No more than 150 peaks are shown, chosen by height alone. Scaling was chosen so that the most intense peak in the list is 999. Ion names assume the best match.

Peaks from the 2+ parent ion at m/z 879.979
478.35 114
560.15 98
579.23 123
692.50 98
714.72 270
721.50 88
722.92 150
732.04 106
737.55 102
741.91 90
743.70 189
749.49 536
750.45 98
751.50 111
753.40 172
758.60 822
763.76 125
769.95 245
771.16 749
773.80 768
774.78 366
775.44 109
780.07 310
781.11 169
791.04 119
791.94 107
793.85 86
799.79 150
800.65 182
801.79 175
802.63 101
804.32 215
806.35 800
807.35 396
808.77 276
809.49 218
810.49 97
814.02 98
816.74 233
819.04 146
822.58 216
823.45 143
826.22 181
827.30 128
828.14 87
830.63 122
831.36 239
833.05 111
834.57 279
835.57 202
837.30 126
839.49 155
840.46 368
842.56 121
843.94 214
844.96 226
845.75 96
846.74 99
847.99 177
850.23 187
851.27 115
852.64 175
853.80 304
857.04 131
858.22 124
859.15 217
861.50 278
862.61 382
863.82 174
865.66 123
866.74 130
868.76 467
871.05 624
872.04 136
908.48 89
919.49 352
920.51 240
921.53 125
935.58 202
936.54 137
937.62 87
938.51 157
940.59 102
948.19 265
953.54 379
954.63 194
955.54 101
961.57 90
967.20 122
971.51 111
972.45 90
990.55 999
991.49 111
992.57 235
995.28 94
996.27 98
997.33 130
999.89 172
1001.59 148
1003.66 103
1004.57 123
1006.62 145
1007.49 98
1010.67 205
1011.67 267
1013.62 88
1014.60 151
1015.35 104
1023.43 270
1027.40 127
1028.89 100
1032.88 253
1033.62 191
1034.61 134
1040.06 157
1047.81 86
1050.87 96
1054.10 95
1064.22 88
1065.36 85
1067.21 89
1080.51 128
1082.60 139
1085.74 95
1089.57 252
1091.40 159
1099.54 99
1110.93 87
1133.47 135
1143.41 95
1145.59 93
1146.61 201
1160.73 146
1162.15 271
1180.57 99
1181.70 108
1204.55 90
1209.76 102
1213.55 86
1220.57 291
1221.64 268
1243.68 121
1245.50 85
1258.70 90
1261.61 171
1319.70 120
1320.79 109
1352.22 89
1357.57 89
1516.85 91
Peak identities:
mz,ion
758.60,y15²⁺
806.35,y8
871.05,precursor-H2O²⁺
749.49,y7
807.35,y8 13C
953.54,b10
840.46,b9
919.49,y9
1220.57,y12
1221.64,y12 13C
920.51,y9 13C
992.57,b11-H2O
935.58,b10-H2O
954.63,b10 13C
936.54,b10-H2O 13C
579.23,y5
1319.70,y13
1320.79,y13 13C
750.45,y7 13C
Shortlist: {"AATPVVSTLLGGLTDSEK": 0.99}
Modified residues: none
Molecular formula: C76H131N19O28
Monoisotopic mass: 1757.9411 Da
Backbone bonds with an ion: 7 of 17
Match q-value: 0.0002
Protein match: Uncharacterized protein (KP509_13G025900, A0A8T2THP6)
Residues: 115-132
Taxon: Ceratopteris richardii

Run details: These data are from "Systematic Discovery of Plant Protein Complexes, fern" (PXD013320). The origin of the sample is Ceratopteris richardii. Recorded for this sample: run type: fraction series; material: frond extract; extract: native extract, size exclusion chromatography. Proteins were cut into peptides with trypsin. MS instrument: Orbitrap Fusion. The fragment scans are low resolution (about ±0.5 m/z).